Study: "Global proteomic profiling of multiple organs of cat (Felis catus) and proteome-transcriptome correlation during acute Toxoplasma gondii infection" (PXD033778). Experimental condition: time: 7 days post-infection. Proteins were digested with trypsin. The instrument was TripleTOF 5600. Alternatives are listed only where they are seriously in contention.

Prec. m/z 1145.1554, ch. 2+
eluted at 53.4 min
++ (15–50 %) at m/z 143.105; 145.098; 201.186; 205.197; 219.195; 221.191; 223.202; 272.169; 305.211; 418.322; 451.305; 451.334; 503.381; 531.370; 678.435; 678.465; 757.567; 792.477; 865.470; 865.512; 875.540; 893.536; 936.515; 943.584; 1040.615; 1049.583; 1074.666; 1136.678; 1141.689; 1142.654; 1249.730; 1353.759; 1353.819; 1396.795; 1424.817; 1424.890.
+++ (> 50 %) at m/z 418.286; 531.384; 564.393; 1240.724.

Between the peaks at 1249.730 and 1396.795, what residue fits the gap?
The gap amounts to 147.065; the matching residue is phenylalanine (F) at residue mass 147.068.

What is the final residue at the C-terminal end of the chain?
Lysine, K.

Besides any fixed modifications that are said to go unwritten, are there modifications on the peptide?
Yes, namely an iTRAQ 8-plex tag on the N-terminus and an iTRAQ 8-plex tag on K15.

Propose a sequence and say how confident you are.
[+304.2054]-LLFNTFTVLAGEDLK[+304.2054] (0.99)

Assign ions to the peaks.
531.384	b2
564.393	y2
1240.724	b8
305.211	whole tag
1249.730	y9
1040.615	b6
1136.678	p-NH3(2+)
1396.795	y10
503.381	a2
875.540	b5-H2O
936.515	y6
792.477	b4
1353.819	b9
893.536	b5

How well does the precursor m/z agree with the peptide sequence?
The calculated m/z is 1145.1693, so the error is -12.2 ppm.

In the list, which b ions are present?
b2, b4, b5, b6, b8 and b9.